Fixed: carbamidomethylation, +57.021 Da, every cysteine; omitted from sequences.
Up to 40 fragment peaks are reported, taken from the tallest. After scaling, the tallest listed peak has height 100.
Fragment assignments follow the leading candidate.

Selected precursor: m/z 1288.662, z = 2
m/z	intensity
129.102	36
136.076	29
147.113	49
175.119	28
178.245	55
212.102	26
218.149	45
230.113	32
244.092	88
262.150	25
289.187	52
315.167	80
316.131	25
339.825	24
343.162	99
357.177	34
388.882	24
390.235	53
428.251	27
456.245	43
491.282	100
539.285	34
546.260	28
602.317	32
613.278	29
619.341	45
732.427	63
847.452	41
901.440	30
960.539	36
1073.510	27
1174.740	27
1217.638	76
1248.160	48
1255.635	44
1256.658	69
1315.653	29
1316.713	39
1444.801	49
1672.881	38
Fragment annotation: y1 = 147.113, y2 = 218.149, y3 = 289.187, y4 = 390.235, y5 = 491.282, y6 = 619.341, y7 = 732.427, y8 = 847.452, y9 = 960.539, y11 = 1217.638, y12 = 1316.713, y13 = 1444.801, y15 = 1672.881, b3 = 244.092, b4 = 343.162, b5 = 456.245, y1-H2O = 129.102, y6-NH3 = 602.317, b6-CH4SO = 539.285, a4 = 315.167, a5 = 428.251, precursor-CH4SO++ = 1256.658, int QT-H2O = 212.102, int QT = 230.113, int VNE[+14.0157] = 357.177
Best match: GADVLM[+15.9949]TSLNNKVNE[+14.0157]LDIQTTAAK (fairly confident, 85%)
Chemical formula: C108H186N30O40S
Explained intensity: 73%
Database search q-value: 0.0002
Precursor neutral mass: 2575.309 Da
Stretches of unproven order: G1-D3, M6-L9, N14-E15

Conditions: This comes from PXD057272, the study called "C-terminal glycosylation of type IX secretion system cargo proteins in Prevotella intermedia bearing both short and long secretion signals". In terms of species, the sample is from Prevotella intermedia ATCC 25611 = DSM 20706. Recorded for this sample: strain: ATCC 25611; medium: brain-heart infusion and tryptic soy broth with hemin, vitamin K and cysteine; time: 24 h growth. enzyme=trypsin. The data come from Orbitrap Fusion Lumos.